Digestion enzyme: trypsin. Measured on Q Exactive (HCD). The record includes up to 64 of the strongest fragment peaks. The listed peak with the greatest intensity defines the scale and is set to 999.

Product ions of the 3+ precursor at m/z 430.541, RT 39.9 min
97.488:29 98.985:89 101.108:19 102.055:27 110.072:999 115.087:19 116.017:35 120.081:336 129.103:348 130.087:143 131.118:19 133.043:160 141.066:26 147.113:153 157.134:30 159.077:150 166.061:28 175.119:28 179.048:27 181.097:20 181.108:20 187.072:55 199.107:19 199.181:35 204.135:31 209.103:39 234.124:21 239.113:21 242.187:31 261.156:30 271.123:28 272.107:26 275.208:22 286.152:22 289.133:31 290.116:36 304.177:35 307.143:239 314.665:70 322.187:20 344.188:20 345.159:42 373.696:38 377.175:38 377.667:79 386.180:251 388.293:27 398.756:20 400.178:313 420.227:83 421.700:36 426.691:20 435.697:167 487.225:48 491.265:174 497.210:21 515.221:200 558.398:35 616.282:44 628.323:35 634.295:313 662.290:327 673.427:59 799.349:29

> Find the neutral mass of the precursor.
1288.601 Da, i.e. (m/z − 1.00728) × 3.

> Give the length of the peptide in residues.
It contains 10 residues.

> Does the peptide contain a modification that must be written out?
Yes, specifically carbamidomethylation on C9.

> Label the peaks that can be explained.
147.11 y(1), 307.14 y(2), 420.23 y(3), 491.27 y(4), 628.32 y(5), 314.67 y(5)^2, 286.15 b(2), 515.22 b(4), 662.29 b(5), 799.35 b(6), 400.18 b(6)^2, 435.70 b(7)^2, 129.10 y(1)-18, 130.09 y(1)-17, 289.13 y(2)-18, 290.12 y(2)-17, 497.21 b(4)-18, 426.69 b(7)-18^2, 102.06 a(1), 487.23 a(4), 634.30 a(5), 181.11 internal HA-28, 209.10 internal HA, 322.19 internal HAL, 345.16 internal ALC(+57.02), 386.18 internal RDN, 101.11 imm K, 110.07 imm H, 120.08 imm F, 133.04 imm C(cam)

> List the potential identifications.
ERDNFHALC(+57.02)K
Certainty: very high, 99%
Other possibilities: none

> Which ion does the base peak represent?
The peak at m/z 110.072 comes from imm H, that is, the immonium ion of histidine.

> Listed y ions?
y1, y2, y3, y4 and y5.

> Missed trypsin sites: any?
Cleavage was missed after R2, for a total of 1.